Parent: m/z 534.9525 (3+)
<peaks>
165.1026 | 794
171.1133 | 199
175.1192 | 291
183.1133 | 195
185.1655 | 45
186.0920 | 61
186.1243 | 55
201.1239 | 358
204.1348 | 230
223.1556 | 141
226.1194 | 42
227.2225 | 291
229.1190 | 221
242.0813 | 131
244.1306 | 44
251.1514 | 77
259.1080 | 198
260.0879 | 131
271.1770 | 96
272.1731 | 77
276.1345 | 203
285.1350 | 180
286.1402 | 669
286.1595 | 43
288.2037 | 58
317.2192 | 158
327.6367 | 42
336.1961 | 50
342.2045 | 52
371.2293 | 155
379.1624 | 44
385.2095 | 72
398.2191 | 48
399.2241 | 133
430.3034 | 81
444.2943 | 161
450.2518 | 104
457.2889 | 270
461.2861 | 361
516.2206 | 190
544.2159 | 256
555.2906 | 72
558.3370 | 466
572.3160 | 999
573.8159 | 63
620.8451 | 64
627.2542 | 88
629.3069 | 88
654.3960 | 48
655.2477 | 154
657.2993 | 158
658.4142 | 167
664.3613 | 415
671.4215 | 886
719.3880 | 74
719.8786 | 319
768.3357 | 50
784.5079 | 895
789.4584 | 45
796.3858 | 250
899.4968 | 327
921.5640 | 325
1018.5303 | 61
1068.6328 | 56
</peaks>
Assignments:
175.12 → y1
288.20 → y2
444.29 → y4
558.34 → y5
671.42 → y6
784.51 → y7
921.56 → y8
461.29 → y8(2+)
1068.63 → y9
620.85 → y11(2+)
664.36 → y12(2+)
276.13 → b2
271.18 → y2-17
654.40 → y6-17
719.39 → y13-18(2+)
719.88 → y13-17(2+)
259.11 → b2-17
260.09 → int. SGD
398.22 → int. FHI
Peptide: FQSGDFHIINGVLR (prob. 0.99)
Formula: C73H111N21O20 | Calculated monoisotopic mass: 1601.8314 Da | Share of listed intensity explained: 39% | Bonds covered: 10 of 13 | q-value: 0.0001 | Species: Danio rerio

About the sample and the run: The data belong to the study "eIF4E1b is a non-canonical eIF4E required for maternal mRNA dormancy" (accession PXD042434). Material from Danio rerio was analysed. Protein digestion was performed with trypsin. Note that fragmentation was by HCD.